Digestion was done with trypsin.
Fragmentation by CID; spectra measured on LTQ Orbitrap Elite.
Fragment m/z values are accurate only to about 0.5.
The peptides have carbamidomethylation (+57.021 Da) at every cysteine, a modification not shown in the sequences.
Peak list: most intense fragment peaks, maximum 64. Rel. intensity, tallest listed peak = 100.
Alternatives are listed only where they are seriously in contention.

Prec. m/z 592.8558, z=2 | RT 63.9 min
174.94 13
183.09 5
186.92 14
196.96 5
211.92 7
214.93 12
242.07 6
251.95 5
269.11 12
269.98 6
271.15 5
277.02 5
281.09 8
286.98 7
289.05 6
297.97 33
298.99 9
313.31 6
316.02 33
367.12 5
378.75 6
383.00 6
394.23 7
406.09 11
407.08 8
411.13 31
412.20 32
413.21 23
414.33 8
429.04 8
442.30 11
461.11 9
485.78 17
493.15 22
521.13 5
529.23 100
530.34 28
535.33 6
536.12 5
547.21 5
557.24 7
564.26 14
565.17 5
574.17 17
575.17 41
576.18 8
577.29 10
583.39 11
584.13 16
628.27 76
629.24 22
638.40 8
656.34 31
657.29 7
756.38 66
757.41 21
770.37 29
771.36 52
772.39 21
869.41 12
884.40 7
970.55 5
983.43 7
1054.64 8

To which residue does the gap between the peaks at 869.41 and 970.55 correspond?
A difference of 101.14 is observed; it matches threonine (T), residue mass 101.05.

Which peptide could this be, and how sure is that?
DVTIKVPVGTR
Chance of being right: 99%

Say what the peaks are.
174.94 y1
186.92 a2
196.96 b2-H2O
214.93 b2
297.97 b3-H2O
316.02 b3
378.75 y7++
411.13 b4-H2O
429.04 b4
485.78 y9++
529.23 y5
530.34 y5 13C
535.33 y10++
557.24 b5
628.27 y6
629.24 y6 13C
656.34 b6
657.29 b6 13C
756.38 y7
757.41 y7 13C
869.41 y8
970.55 y9

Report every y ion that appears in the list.
y1, y5, y6, y7, y8, y9 and y10.

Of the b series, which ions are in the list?
b2, b3, b4, b5 and b6.